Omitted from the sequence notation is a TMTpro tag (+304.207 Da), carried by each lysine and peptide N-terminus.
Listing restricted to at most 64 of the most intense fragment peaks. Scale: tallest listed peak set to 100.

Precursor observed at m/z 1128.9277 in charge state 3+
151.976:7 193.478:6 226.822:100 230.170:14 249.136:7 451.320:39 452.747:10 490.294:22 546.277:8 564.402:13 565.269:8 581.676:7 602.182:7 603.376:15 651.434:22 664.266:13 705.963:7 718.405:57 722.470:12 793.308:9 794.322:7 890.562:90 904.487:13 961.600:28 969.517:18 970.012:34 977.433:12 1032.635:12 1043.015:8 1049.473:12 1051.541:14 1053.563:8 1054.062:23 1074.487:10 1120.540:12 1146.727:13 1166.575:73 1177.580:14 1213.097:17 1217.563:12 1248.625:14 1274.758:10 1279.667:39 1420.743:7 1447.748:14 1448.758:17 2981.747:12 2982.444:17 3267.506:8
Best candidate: GQIDWFDIPAPGQDEHELAAPAASLK [almost certain]
Elemental formula: C141[13C]14H236N34[15N]4O46
Explained intensity: 61%
Bonds covered: 17 of 25
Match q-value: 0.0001
From protein: YncI copper-binding domain-containing protein (Bd2065, Q6MLE6)
Residues: 125-150
Organism: Bdellovibrio bacteriovorus
Neutral mass: 3383.761 Da
Explained peaks: y1 451.320, y2 564.402, y3 651.434, y4 722.470, y6 890.562, y7 961.600, y8 1032.635, y10 1274.758, y16++ 969.517, y18++ 1053.563, b2 490.294, b3 603.376, b4 718.405, b5 904.487, b6 1051.541, b7 1166.575, b8 1279.667, b10 1447.748, b17++ 1120.540, int PGQDEH 664.266, y16++ 13C 970.012, b10 13C 1448.758

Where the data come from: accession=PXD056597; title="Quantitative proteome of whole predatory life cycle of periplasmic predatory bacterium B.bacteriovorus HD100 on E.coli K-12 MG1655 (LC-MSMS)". Organism of origin: Bdellovibrio bacteriovorus HD100. The sample: strain: HD100 and K-12 MG1655; material: cell pellet; genotype: wild type; medium: Ca/HEPES buffer. Proteolysis was carried out with trypsin. Analysis was carried out on Orbitrap Fusion Lumos.